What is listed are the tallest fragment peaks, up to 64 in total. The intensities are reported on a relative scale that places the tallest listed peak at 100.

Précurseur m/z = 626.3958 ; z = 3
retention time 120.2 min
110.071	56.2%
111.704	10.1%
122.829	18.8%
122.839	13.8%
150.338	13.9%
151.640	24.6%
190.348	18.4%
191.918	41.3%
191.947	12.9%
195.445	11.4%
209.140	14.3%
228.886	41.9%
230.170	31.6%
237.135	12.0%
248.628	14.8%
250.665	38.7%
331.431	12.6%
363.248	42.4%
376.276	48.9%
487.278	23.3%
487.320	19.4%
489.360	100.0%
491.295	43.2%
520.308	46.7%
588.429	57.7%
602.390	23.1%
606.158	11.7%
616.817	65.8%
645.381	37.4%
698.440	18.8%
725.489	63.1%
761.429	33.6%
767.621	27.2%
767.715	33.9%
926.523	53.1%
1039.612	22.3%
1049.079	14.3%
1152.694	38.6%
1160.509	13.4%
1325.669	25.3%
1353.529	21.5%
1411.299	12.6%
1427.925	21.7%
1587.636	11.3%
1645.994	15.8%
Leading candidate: [+229.1629]-VLQQGGNLIHVIK[+229.1629] [confident]
Theoretical neutral mass: 1876.1664 Da
Precursor mass error: -0.4 ppm
Explained intensity: 45%
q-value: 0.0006
Protein: Rqc2 homolog RqcH (rqcH, A0A179XRN8)
Species: Lacticaseibacillus rhamnosus
Observed mass: 1876.166 Da
Order not shown by the fragments: V1-Q4, G5-N7
Matched peaks:
110.071	56.2% imm(H)
111.704	10.1% unassigned
122.829	18.8% unassigned
122.839	13.8% unassigned
150.338	13.9% unassigned
151.640	24.6% unassigned
190.348	18.4% unassigned
191.918	41.3% unassigned
191.947	12.9% unassigned
195.445	11.4% unassigned
209.140	14.3% int(HV-CO)
228.886	41.9% unassigned
230.170	31.6% whole tag
237.135	12.0% int(HV)
248.628	14.8% unassigned
250.665	38.7% unassigned
331.431	12.6% unassigned
363.248	42.4% y(4)(2+)
376.276	48.9% y(1)
487.278	23.3% unassigned
487.320	19.4% unassigned
489.360	100.0% y(2)
491.295	43.2% unassigned
520.308	46.7% unassigned
588.429	57.7% y(3)
602.390	23.1% unassigned
606.158	11.7% unassigned
616.817	65.8% unassigned
645.381	37.4% b(10)(2+)
698.440	18.8% b(4)
725.489	63.1% y(4)
761.429	33.6% unassigned
767.621	27.2% unassigned
767.715	33.9% unassigned
926.523	53.1% b(7)
1039.612	22.3% b(8)
1049.079	14.3% unassigned
1152.694	38.6% b(9)
1160.509	13.4% unassigned
1325.669	25.3% unassigned
1353.529	21.5% unassigned
1411.299	12.6% unassigned
1427.925	21.7% unassigned
1587.636	11.3% unassigned
1645.994	15.8% unassigned

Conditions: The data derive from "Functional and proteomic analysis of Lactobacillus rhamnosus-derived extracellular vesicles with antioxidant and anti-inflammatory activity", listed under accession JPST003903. Biological source: Lacticaseibacillus rhamnosus. Conditions of this sample: strain: BS-Pro-8 (KCTC 15876BP); material: bacterial vesicles (extracellular vesicles and cell-derived vesicles, pooled); method: TMT 6-plex, nano-LC C18, Orbitrap Exploris 480; tmt channels: extracellular vesicles and cell-derived vesicles. For digestion, trypsin was used. Fragmentation was done with HCD.